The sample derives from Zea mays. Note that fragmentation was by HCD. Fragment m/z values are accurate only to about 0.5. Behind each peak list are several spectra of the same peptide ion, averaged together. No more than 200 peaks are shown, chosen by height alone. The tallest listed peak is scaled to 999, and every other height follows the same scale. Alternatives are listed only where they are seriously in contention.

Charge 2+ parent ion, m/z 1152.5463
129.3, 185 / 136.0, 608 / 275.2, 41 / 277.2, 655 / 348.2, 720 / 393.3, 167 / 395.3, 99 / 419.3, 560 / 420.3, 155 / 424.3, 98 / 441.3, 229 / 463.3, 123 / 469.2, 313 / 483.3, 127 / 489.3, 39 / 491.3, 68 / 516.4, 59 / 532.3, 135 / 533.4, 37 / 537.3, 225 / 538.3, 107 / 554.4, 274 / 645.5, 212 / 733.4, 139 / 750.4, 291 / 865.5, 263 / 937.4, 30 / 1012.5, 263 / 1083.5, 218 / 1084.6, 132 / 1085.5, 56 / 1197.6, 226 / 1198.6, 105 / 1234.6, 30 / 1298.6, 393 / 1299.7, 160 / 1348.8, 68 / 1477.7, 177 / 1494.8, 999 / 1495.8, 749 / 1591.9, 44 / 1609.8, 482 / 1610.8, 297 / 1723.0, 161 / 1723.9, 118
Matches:
#1 IYAAYIDPVTNAFDQTQMDK (confident)
Modified residues: none
Theoretical neutral mass: 2303.0780 Da
Explained intensity: 79%
Bond coverage: 13 of 19
Peak labels: imm(Y) (136.0); b2 (277.2); b3 (348.2); y3 (393.3); b4 (419.3); b4 M+1 (420.3); a5 (554.4); y6-NH3 (733.4); y6 (750.4); y7 (865.5); y8 (1012.5); y9 (1083.5); y9 M+1 (1084.6); y10 (1197.6); y10 M+1 (1198.6); y11 (1298.6); y11 M+1 (1299.7); y13-NH3 (1477.7); y13 (1494.8); y13 M+1 (1495.8); y14-H2O (1591.9); y14 (1609.8); y14 M+1 (1610.8); y15 (1723.0); y15 M+1 (1723.9)